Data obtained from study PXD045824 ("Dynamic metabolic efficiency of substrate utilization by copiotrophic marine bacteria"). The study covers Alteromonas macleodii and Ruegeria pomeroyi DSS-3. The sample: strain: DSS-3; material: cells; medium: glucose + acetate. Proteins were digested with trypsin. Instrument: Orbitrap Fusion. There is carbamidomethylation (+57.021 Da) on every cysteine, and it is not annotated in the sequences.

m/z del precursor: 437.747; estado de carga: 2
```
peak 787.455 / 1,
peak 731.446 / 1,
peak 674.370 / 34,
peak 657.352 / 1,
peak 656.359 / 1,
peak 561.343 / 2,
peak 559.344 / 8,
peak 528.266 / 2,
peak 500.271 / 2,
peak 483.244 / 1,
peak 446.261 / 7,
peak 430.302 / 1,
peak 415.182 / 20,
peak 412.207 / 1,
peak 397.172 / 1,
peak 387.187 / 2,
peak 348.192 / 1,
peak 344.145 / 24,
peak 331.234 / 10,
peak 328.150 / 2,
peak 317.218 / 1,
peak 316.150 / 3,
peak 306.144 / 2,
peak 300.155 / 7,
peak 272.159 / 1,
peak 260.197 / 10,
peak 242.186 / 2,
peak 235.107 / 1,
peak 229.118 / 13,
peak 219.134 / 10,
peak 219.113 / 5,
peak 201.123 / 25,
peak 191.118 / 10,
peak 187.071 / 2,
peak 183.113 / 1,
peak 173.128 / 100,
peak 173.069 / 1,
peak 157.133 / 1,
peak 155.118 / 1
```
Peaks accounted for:
- 260.197: y2 +LK
- 331.234: y3 +A
- 446.261: y4 +D
- 559.344: y5 +L
- 674.370: y6 +D
- 787.455: y7 +L
- 201.123: b2 +SL
- 316.150: b3 +D
- 242.186: y2-H2O
- 656.359: y6-H2O
- 183.113: b2-H2O
- 173.128: a2
- 187.071: int. DA
- 229.118: int. LD
- 300.155: int. LDA
- 344.145: int. DLD
- 415.182: int. DLDA
Proposed peptide: SLDLDALK
Probability: 0.99
Lower-ranked matches: none close
Modifications: none
Elemental formula: C38H67N9O14
Share of listed intensity explained: 84%
Protein match: Catalase-peroxidase (katG, Q5LLG6)
Observed mass: 873.479 Da
Order taken from the database: L7-K8